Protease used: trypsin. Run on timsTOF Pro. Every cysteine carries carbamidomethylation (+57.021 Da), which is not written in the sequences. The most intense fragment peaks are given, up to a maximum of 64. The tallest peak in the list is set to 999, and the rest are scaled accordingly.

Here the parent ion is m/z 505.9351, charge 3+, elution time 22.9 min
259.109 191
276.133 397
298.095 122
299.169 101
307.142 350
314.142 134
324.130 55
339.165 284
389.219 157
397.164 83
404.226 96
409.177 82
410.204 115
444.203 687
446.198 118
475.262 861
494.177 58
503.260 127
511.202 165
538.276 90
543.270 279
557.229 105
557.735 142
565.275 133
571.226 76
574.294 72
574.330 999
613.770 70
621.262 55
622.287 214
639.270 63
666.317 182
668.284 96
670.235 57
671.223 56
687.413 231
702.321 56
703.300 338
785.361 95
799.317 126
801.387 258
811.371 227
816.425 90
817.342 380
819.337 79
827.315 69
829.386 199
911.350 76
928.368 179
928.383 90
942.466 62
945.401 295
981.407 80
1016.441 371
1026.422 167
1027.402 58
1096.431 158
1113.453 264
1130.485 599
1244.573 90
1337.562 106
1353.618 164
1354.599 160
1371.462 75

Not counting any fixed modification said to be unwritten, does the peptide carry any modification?
Nope.

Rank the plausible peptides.
  AQVHETYIVAQTR, 99%

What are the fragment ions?
299.169 is b(3); 404.226 is y(3); 475.262 is y(4); 565.275 is b(5); 574.330 is y(5); 666.317 is b(6); 687.413 is y(6); 801.387 is a(7); 811.371 is b(7)-H2O; 829.386 is b(7); 942.466 is b(8)
Likely also present: FQINAQNCVHCK (3+, m/z 506.90): 276.133 is b(2); 307.142 is y(2); 389.219 is b(3); 444.203 is y(3); 503.260 is b(4); 543.270 is y(4); 574.294 is b(5); 703.300 is y(5); 817.342 is y(6); 945.401 is y(7); 1016.441 is y(8); 1130.485 is y(9)